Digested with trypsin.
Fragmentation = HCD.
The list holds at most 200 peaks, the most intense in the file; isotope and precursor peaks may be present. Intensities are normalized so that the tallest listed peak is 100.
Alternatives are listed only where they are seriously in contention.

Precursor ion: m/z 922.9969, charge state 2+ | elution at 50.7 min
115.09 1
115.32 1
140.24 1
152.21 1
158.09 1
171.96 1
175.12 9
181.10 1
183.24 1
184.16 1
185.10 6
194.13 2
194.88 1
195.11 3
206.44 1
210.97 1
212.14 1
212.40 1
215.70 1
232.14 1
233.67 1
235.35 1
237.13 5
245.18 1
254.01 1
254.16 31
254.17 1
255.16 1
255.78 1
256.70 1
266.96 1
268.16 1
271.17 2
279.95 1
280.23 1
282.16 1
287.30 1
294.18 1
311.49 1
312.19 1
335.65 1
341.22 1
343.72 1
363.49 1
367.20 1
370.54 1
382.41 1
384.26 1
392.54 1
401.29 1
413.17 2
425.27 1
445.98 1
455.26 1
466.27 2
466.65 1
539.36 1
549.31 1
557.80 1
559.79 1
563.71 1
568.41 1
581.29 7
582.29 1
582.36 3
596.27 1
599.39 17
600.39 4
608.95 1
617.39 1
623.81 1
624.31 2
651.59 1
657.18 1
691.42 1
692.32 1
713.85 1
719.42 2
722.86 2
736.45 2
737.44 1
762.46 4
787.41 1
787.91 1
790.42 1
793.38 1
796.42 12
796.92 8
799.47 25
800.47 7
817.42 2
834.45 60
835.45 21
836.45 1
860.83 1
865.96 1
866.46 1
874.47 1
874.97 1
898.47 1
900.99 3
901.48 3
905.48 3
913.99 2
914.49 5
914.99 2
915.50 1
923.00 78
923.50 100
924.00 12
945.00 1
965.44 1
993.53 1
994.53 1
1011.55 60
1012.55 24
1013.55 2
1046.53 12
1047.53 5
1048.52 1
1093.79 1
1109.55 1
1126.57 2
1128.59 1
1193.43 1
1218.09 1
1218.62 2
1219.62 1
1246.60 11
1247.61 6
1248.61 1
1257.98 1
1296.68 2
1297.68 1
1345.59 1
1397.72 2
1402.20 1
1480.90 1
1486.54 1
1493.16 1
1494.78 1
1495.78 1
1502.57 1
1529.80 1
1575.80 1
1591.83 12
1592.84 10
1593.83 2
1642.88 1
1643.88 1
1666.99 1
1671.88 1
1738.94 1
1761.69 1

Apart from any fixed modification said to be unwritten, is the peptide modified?
No, none.

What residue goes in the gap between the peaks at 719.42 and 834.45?
Difference 115.03, in line with aspartate (D) (residue mass 115.03).

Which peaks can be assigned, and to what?
175.12: y1 +R, 401.29: y3 +LL, 599.39: y5 +PT, 799.47: y7 +AE, 914.49: y8 +D, 1011.55: y9 +P, 1126.57: y10 +D, 1296.68: y12 +AV, 1397.72: y13 +T, 1494.78: y14 +P, 1591.83: y15 +P, 796.42: y15 2+, 874.47: y16 2+ +R, 254.16: b2 +PR, 549.31: b5 +PPT, 719.42: b7 +AV, 834.45: b8 +D, 1046.53: b10 +PD, 1246.60: b12 +AE, 623.81: b12 2+, 722.86: b14 2+ +PT, 158.09: y1-NH3, 271.17: y2-NH3, 384.26: y3-NH3, 582.36: y5-NH3, 993.53: y9-H2O, 994.53: y9-NH3, 1109.55: y10-NH3, 787.41: y15-H2O 2+, 865.96: y16-NH3 2+, 237.13: b2-NH3, 817.42: b8-NH3, 713.85: b14-H2O 2+, 691.42: a7, 1218.62: a12, 913.99: p-H2O 2+, 923.00: p 2+, 195.11: int(PP), 294.18: int(PTL-H2O), 312.19: int(PTL), 367.20: int(PPTA), 413.17: int(PDAE), 425.27: int(PTLL), 466.27: int(PPTAV), 581.29: int(PPTAVD), 255.16: b2 iso1, 582.29: int(PPTAVD) iso1, 600.39: y5 iso1, 787.91: y15-H2O 2+ iso1, 796.92: y15 2+ iso1, 800.47: y7 iso1, 835.45: b8 iso1, 836.45: b8 iso2, 866.46: y16-NH3 2+ iso1, 874.97: y16 2+ iso1, 915.50: y8 iso1, 923.50: p 2+ iso1, 924.00: p 2+ iso2, 1012.55: y9 iso1, 1013.55: y9 iso2, 1047.53: b10 iso1, 1219.62: a12 iso1, 1247.61: b12 iso1, 1248.61: b12 iso2, 1297.68: y12 iso1, 1495.78: y14 iso1, 1592.84: y15 iso1, 1593.83: y15 iso2

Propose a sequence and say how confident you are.
1. PRPPTAVDPDAEPTLLR, probability 99%